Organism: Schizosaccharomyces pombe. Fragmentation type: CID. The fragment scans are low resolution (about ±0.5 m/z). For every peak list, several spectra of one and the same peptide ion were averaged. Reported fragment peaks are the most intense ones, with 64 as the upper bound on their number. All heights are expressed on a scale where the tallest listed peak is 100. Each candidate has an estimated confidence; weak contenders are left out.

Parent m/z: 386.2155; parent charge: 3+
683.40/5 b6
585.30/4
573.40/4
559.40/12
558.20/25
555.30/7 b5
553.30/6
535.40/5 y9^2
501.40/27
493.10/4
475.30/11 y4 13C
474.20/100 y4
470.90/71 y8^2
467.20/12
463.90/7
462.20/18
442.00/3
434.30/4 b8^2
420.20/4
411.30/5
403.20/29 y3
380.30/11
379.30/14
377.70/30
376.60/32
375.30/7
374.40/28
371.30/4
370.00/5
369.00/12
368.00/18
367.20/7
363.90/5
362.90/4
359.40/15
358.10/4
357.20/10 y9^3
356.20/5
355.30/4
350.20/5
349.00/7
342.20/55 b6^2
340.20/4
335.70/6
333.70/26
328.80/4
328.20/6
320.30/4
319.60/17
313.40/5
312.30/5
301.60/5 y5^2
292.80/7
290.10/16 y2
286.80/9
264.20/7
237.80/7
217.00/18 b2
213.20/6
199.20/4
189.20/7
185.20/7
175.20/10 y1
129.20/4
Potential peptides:
1. SEKPLQALDR: very high
PTMs: none
Elemental formula: C49H85N15O17
Bonds covered: 7 of 9
Taxon: Schizosaccharomyces pombe
Order taken from the database: K3-L5